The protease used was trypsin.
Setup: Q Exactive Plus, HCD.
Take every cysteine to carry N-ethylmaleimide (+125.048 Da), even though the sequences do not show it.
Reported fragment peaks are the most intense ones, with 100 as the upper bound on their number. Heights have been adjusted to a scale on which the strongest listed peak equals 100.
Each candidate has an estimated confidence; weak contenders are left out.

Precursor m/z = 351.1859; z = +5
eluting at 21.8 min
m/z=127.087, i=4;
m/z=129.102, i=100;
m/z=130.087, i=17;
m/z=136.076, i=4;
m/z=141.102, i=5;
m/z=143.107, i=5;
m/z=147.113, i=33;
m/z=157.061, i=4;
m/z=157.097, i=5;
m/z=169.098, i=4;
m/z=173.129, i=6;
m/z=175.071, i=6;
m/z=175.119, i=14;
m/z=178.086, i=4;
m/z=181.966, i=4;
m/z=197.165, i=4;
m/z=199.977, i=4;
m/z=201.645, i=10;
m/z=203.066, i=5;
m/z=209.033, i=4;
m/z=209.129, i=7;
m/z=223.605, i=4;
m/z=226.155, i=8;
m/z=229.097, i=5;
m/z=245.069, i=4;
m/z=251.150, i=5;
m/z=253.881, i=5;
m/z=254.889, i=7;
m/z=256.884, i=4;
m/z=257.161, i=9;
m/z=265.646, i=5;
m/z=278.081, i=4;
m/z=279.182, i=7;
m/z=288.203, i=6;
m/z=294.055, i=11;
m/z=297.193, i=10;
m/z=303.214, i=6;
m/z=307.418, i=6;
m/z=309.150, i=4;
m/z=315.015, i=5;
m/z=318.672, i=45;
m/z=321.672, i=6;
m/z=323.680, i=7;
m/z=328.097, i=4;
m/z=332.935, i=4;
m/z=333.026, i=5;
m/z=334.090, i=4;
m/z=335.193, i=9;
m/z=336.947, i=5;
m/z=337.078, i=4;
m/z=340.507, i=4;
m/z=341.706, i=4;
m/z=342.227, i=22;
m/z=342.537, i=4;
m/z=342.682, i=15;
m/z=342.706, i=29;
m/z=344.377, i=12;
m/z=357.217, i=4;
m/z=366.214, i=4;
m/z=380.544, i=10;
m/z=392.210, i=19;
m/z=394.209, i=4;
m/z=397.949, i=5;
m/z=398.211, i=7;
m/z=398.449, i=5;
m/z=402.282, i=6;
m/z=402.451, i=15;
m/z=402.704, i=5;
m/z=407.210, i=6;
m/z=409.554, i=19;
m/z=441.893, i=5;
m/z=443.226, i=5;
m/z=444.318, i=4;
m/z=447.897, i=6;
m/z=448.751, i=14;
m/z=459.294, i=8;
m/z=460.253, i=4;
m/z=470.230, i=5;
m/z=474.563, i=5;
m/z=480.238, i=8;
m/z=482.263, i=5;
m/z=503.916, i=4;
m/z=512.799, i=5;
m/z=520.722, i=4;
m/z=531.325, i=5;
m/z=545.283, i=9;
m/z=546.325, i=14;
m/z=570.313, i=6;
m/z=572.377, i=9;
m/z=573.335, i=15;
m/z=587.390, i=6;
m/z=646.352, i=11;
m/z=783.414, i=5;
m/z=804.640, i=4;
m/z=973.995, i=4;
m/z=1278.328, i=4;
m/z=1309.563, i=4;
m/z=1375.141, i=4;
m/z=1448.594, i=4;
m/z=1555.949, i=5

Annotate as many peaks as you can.
175.119 y1 | 303.214 y2 | 402.282 y3 | 201.645 y3^2 | 531.325 y4 | 646.352 y5 | 323.680 y5^2 | 783.414 y6 | 392.210 y6^2 | 448.751 y7^2 | 512.799 y8^2 | 570.313 y9^2 | 380.544 y9^3 | 409.554 y10^3 | 447.897 y11^3 | 226.155 b2 | 297.193 b3 | 257.161 y4-H2O^2 | 209.129 b2-NH3 | 279.182 b3-H2O | 394.209 b4-NH3 | 357.217 int. DKI

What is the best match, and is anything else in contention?
KPANDSDKIHDEVKR
Conf.: almost certain